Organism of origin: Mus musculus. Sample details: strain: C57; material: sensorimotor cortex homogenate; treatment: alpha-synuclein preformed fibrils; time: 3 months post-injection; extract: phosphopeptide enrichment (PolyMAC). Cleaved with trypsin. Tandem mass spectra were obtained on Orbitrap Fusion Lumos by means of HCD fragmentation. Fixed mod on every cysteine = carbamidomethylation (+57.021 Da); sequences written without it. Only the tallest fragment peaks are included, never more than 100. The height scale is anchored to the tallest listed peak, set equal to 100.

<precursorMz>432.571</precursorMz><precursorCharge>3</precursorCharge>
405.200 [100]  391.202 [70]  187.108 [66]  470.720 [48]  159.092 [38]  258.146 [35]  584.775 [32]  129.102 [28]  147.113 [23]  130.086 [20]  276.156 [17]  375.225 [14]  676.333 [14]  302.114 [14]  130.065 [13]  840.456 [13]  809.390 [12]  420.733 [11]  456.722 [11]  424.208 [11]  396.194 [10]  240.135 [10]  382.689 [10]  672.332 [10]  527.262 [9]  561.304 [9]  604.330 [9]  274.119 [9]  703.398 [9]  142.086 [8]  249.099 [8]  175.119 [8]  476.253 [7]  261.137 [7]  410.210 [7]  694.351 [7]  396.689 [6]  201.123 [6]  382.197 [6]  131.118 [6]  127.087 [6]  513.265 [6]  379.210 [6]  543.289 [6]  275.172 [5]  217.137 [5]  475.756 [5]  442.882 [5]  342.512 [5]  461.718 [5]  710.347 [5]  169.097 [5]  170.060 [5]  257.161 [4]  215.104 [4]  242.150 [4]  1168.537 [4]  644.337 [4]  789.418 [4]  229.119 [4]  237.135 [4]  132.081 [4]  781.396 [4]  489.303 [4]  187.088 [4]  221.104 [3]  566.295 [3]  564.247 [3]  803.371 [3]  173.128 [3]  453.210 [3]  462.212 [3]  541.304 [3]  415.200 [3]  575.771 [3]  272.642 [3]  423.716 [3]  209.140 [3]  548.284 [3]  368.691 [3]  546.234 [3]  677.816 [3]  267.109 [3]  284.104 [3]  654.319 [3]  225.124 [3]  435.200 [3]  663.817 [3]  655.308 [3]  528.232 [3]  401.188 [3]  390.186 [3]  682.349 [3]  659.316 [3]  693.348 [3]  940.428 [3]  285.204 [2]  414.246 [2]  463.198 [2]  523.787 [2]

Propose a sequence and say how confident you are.
1. DVLQHVDTIQK, probability 99%

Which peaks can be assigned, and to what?
a2 = 187.108 | y2-NH3 = 258.146 | y1-H2O = 129.102 | y1 = 147.113 | y1-NH3 = 130.086 | y7 = 840.456 | y7++ = 420.733 | y5 = 604.330 | y6 = 703.398 | y8-NH3++ = 476.253 | internal LQH = 379.210 | y2 = 275.172 | y8-H2O++ = 475.756 | y2-H2O = 257.161 | b2 = 215.104 | y4 = 489.303 | b10-H2O++ = 566.295 | internal HVDT = 453.210 | y9++ = 541.304
Further peaks fit a co-eluting peptide: RKEEEHMIDWVEK [z=4] - y2 = 276.156 | b2 = 285.204 | y3 = 375.225 | b3 = 414.246 | b4 = 543.289 | y4 = 561.304 | b5 = 672.332 | y5 = 676.333 | y6 = 789.418 | b6 = 809.390 | b7 = 940.428 | b9 = 1168.537